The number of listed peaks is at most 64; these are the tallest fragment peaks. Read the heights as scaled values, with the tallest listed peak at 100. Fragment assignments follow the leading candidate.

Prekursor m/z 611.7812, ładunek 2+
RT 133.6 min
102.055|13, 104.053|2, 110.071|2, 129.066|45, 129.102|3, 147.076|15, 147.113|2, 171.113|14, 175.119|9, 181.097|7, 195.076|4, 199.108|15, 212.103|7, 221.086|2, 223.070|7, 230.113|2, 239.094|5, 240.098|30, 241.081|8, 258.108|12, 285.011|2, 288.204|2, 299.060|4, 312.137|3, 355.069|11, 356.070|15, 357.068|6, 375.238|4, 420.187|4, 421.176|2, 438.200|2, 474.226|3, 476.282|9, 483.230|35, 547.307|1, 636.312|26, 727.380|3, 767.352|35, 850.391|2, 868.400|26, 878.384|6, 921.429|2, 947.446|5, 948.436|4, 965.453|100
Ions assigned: 175.119 is y(1) | 288.204 is y(2) | 375.238 is y(3) | 476.282 is y(4) | 636.312 is y(5) | 767.352 is y(6) | 868.400 is y(7) | 965.453 is y(8) | 483.230 is y(8)++ | 258.108 is b(2) | 850.391 is y(7)-H2O | 947.446 is y(8)-H2O | 474.226 is y(8)-H2O++ | 240.098 is b(2)-H2O | 241.081 is b(2)-NH3 | 438.200 is b(4)-H2O | 102.055 is a(1) | 230.113 is a(2) | 171.113 is internal PT-CO | 181.097 is internal PT-H2O | 199.108 is internal PT | 104.053 is imm(M)
Match: EQPTMC[+57.0215]TSLR (prob. 0.99)
Mods: carbamidomethylation on C6 | Molecular formula: C48H83N15O18S2 | Error: -0.3 ppm | Organism: Homo sapiens | Precursor neutral mass: 1221.548 Da

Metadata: This sample is of Homo sapiens origin. Proteolytic enzyme: trypsin. Fragmented by HCD.